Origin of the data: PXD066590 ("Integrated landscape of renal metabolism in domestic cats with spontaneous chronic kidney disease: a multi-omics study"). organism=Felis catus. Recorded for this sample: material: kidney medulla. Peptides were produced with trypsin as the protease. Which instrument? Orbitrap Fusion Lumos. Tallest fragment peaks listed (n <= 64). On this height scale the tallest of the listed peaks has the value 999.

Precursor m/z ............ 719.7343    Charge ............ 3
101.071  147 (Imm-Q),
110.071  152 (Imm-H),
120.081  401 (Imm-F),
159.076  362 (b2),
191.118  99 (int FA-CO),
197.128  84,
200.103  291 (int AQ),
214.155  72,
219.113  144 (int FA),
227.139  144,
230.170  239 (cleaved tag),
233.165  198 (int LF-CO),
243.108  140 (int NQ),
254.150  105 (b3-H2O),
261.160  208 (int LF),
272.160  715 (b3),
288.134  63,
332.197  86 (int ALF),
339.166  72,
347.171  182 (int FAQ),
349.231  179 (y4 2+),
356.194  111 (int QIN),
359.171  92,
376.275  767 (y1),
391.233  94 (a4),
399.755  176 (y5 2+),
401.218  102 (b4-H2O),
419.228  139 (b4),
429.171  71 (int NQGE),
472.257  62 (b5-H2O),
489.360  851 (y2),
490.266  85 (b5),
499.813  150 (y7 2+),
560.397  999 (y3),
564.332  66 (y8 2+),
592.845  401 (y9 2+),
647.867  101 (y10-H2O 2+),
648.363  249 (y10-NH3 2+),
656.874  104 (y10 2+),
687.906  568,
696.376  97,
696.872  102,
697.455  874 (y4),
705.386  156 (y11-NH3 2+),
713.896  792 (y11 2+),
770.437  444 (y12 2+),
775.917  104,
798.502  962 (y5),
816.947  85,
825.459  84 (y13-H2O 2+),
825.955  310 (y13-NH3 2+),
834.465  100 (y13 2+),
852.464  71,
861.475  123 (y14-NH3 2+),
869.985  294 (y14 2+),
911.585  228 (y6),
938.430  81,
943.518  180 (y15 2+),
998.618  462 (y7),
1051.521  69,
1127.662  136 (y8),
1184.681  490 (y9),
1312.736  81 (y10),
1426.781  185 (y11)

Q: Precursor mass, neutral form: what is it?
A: 2156.181 Da; that is (m/z − 1.00728) times 3.

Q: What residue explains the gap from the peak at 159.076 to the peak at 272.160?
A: Taking the difference yields 113.084, in agreement with leucine or isoleucine (L/I), residue mass 113.084.

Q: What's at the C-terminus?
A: Lysine, K.

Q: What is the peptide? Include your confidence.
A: SALFAQINQGESITHALK[+229.1629] - very high, 99%

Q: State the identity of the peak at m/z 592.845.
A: Ion y9 2+ is the peak at m/z 592.845: the last 9 residues (GESITHALK), charge 2+.